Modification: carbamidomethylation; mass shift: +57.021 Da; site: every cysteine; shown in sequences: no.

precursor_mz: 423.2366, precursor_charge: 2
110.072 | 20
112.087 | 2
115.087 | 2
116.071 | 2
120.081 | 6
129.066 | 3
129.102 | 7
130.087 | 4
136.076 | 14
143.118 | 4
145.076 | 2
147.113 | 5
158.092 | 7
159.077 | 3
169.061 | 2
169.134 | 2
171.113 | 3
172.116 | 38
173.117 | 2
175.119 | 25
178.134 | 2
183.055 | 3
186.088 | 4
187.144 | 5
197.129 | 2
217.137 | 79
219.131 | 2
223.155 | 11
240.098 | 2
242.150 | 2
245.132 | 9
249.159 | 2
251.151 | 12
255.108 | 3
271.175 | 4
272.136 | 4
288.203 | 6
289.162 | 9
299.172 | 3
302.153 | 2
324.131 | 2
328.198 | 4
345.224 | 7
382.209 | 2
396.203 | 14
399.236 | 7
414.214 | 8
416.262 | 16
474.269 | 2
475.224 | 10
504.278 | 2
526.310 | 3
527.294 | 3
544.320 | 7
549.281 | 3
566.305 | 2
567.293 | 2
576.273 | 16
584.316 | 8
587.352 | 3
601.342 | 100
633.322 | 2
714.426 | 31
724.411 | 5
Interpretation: MLGQAGLR
P(correct): 0.99
Chemical formula: C35H64N12O10S
Theoretical neutral mass: 844.4589 Da
Precursor mass error: -0.3 ppm
Bonds covered: 7 of 7
Protein: Large ribosomal subunit protein mL51 (LOC118262605, A0A2H1WG06)
Precursor neutral mass: 844.459 Da
Fragment annotation:
112.087 imm(R-NH3)
129.066 internal AG
143.118 internal LG-CO
158.092 y1-NH3+
171.113 internal LG
175.119 y1+
186.088 internal GQ
217.137 a2+
242.150 internal AGL
245.132 b2+
271.175 y2-NH3+
288.203 y2+
299.172 internal LGQ
302.153 b3+
328.198 y3-NH3+
345.224 y3+
399.236 y4-NH3+
416.262 y4+
527.294 y5-NH3+
544.320 y5+
584.316 y6-NH3+
601.342 y6+
714.426 y7+

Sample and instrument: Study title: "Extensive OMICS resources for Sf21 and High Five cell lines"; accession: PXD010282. Species listed for the study: Spodoptera frugiperda and Trichoplusia ni. Digestion: trypsin. Note that fragments of known charge are reported as if singly charged.